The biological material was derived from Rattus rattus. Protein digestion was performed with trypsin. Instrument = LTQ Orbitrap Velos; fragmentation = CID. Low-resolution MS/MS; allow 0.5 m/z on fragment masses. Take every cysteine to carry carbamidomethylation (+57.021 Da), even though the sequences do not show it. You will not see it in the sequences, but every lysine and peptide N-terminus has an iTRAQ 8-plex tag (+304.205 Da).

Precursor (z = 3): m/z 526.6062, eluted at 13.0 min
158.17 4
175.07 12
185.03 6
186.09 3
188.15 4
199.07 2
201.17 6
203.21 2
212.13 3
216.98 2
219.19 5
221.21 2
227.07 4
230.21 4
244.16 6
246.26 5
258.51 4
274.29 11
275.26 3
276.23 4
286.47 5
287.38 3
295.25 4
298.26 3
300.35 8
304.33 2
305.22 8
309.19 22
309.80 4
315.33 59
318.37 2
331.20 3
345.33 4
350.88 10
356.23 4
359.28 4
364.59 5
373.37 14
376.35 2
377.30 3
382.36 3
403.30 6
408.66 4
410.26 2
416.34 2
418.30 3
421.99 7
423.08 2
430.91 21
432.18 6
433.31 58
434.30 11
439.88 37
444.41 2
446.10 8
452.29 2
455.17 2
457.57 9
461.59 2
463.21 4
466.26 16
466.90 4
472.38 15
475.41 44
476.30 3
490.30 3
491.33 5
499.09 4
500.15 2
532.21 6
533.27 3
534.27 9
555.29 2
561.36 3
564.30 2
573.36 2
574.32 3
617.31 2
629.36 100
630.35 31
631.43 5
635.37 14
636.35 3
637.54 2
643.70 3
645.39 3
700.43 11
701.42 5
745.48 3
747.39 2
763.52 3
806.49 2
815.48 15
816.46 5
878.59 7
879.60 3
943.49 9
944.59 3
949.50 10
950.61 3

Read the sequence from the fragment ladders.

A precursor at m/z 526.6062 with charge 3+ means a neutral mass of 1576.797 Da.

y series, C-terminal end first, starting from the mass of water plus a proton (19.018):
y1 175.07: +156.05 = R
y2 274.29: +99.22 = V
y3 403.30: +129.01 = E
y4 532.21: +128.91 = E
y5 629.36: +97.15 = P
y6 700.43: +71.07 = A
y7 815.48: +115.05 = D
y8 943.49: +128.01 = Q
Taking the last y ion from MH+ leaves 634.31 = a stretch of undetermined residues

Take a proton (1.007) as the start and read the b series from the N-terminus:
b1 433.31: +432.30 = Q with the terminal +304.21
b2 534.27: +100.96 = T
b3 635.37: +101.10 = T
b4 763.52: +128.15 = Q
b 949.50: +185.98 = possibly W, or A + D, or E + G, or S + V (order not shown)

Calculated mass 1576.800 Da; matched peptide QTTQDAPEEVR.

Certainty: almost certain, 99%
Ions assigned: y1 = 175.07; y2 = 274.29; y5++ = 315.33; y6++ = 350.88; y3 = 403.30; b5-H2O++ = 430.91; b1 = 433.31; b1 iso1 = 434.30; b5++ = 439.88; b6-H2O++ = 466.26; y8++ = 472.38; b6++ = 475.41; y4 = 532.21; y4 iso1 = 533.27; b2 = 534.27; y5 = 629.36; y5 iso1 = 630.35; b3 = 635.37; b3 iso1 = 636.35; y6 = 700.43; y6 iso1 = 701.42; b4-H2O = 745.48; b4 = 763.52; y7 = 815.48; y7 iso1 = 816.46; y8 = 943.49; y8 iso1 = 944.59; b6 = 949.50; b6 iso1 = 950.61